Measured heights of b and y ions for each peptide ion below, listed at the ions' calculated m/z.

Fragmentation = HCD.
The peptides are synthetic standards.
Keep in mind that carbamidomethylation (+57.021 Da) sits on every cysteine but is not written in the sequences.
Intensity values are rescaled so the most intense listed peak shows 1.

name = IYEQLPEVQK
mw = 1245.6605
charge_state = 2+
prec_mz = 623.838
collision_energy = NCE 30
MZ         height     Annotation
--------------------------------
147.1128   0.050      y1
275.1714   0.080      y2
277.1547   0.340      b2
300.6712   0.030      y5 2+
357.2133   0.010      y6 2+
374.2398   0.110      y3
406.1973   0.080      b3
421.2425   0.010      y7 2+
503.2824   0.030      y4
534.2559   0.130      b4
567.2955   0.060      y9 2+
600.3351   1.000      y5
647.3399   0.050      b5
713.4192   0.300      y6
841.4778   0.230      y7
970.5204   0.580      y8
1133.5837  0.190      y9

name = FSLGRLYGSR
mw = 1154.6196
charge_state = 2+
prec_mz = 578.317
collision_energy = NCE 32
MZ         height     Annotation
--------------------------------
175.1190   1.000      y1
235.1077   0.641      b2
319.1725   0.333      y3
376.2141   0.077      y6 2+
404.7249   0.154      y7 2+
461.2669   0.282      y8 2+
482.2358   0.410      y4
504.7829   0.179      y9 2+
561.3143   0.539      b5
595.3198   0.615      y5
674.3984   0.128      b6
837.4617   0.231      b7
894.4832   0.179      b8
981.5153   0.461      b9
1008.5585  0.128      y9

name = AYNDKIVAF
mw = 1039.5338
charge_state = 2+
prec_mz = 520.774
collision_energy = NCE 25
MZ         height     Annotation
--------------------------------
166.0863   1.000      y1
235.1077   0.330      b2
237.1234   0.770      y2
336.1918   0.030      y3
349.1506   0.040      b3
402.7162   0.050      b7 2+
438.2347   0.060      b8 2+
464.1776   0.060      b4
485.2556   0.070      y8 2+
577.3708   0.060      y5
592.2725   0.090      b5
692.3978   0.170      y6
705.3566   0.270      b6
804.4250   0.830      b7
806.4407   0.830      y7
875.4622   0.730      b8
969.5040   0.030      y8

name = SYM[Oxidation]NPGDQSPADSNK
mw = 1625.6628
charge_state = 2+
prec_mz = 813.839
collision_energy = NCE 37
MZ         height     Annotation
--------------------------------
147.1128   0.090      y1
251.1026   0.180      b2
261.1557   0.170      y2
348.1878   0.240      y3
398.1380   0.170      b3
463.2147   0.200      y4
512.1810   0.050      b4
534.2518   0.040      y5
558.2518   0.120      y11 2+
631.3046   1.000      y6
718.3366   0.390      y7
846.3952   0.080      y8
961.4221   0.120      y9
1018.4436  0.190      y10
1115.4963  0.660      y11
1229.5393  0.090      y12

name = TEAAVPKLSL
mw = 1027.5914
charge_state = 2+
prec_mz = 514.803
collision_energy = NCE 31
MZ         height     Annotation
--------------------------------
132.1019   0.070      y1
219.1339   0.060      y2
231.0975   0.630      b2
302.1347   0.270      b3
373.1718   0.150      b4
460.3130   0.050      y4
557.3657   1.000      y5
656.4341   0.150      y6
727.4713   0.080      y7
798.5084   0.320      y8

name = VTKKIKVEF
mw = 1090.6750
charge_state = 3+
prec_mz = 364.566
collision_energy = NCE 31
MZ         height     Annotation
--------------------------------
166.0863   1.000      y1
201.1234   0.190      b2
295.1288   0.050      y2
329.2183   0.050      b3
349.7498   0.110      b6 2+
394.1973   0.050      y3
446.2867   0.120      y7 2+
457.3133   0.060      b4
496.8106   0.160      y8 2+
522.2922   0.300      y4
570.3973   0.140      b5
635.3763   0.180      y5
698.4923   0.090      b6
763.4713   0.520      y6

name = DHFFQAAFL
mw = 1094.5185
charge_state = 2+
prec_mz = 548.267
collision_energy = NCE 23
MZ         height     Annotation
--------------------------------
132.1019   0.140      y1
253.0931   0.010      b2
279.1703   0.460      y2
338.1479   0.020      b5 2+
350.2074   0.020      y3
373.6665   0.100      b6 2+
400.1616   0.030      b3
409.1850   0.180      b7 2+
482.7192   0.040      b8 2+
547.2300   0.030      b4
675.2885   0.080      b5
746.3256   0.250      b6
817.3628   1.000      b7
964.4312   0.270      b8

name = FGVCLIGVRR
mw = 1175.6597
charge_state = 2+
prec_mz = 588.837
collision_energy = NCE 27
MZ         height     Annotation
--------------------------------
175.1190   1.000      y1
205.0972   0.220      b2
304.1656   0.140      b3
331.2201   0.070      y2
357.2427   0.130      y6 2+
437.2580   0.320      y7 2+
464.1962   0.190      b4
486.7922   0.310      y8 2+
487.3099   0.490      y4
515.3029   0.220      y9 2+
577.2803   0.270      b5
600.3940   0.230      y5
690.3643   0.140      b6
713.4781   0.140      y6
873.5087   0.190      y7
1002.5554  0.630      b9

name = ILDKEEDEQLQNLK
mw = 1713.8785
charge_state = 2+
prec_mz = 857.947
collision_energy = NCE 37
MZ         height     Annotation
--------------------------------
147.1128   1.000      y1
227.1754   0.571      b2
260.1969   0.657      y2
342.2024   0.443      b3
374.2398   0.986      y3
502.2984   0.443      y4
599.3399   0.343      b5
615.3824   0.486      y5
687.3490   0.343      y11 2+
728.3825   0.271      b6
743.4410   0.286      y6
843.4094   0.329      b7
872.4836   0.457      y7
1100.5106  0.500      b9
1116.5531  0.872      y9
1245.5957  0.814      y10